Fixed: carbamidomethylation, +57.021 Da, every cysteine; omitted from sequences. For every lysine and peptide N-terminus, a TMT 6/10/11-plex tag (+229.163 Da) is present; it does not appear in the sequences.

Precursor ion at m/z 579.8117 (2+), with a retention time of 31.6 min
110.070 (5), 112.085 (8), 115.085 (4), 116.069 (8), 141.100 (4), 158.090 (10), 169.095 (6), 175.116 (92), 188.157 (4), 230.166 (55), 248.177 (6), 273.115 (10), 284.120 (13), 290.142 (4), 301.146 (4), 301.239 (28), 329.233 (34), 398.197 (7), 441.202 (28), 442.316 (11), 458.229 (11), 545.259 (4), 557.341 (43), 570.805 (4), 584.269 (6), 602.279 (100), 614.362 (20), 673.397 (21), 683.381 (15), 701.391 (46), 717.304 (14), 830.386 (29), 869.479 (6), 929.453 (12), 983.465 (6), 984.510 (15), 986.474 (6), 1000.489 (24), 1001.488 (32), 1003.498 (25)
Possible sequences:
#1 VIDGSPADR: 99%
Mods: only the fixed ones | Monoisotopic mass: 1157.6243 Da | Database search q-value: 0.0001 | Protein: Membrane-associated guanylate kinase, WW and PDZ domain-containing protein 3 (Magi3, Q9EQJ9) | Location: 886-894
Fragment annotation: imm. R-17 (112.085); internal-PA-28 (141.100); y1-17 (158.090); internal-PA (169.095); y1 (175.116); cleaved tag (230.166); y2-17 (273.115); internal-PAD (284.120); y2 (290.142); a1 (301.239); b1 (329.233); y4-17 (441.202); b2 (442.316); y4 (458.229); y5 (545.259); b3 (557.341); parent-18(2+) (570.805); y6-18 (584.269); y6 (602.279); b4 (614.362); a5 (673.397); b5-18 (683.381); b5 (701.391); y7 (717.304); y8 (830.386); b7 (869.479); b8 (984.510)

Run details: The biological material was derived from Mus musculus. The study tests whether sitagliptin, an antidiabetic drug, reduces L-dopa-induced dyskinesia in a mouse model of Parkinson's disease made by unilateral 6-OHDA lesion. Lesioned mice received L-dopa with vehicle or with sitagliptin for 11 days, and striatal proteomes were compared by TMT 11-plex labelling with high-pH fractionation. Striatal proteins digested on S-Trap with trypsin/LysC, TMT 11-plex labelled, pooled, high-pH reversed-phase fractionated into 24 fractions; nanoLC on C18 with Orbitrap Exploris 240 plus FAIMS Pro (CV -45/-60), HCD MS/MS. Enzyme: trypsin. Instrument = Orbitrap Exploris 240; fragmentation = HCD.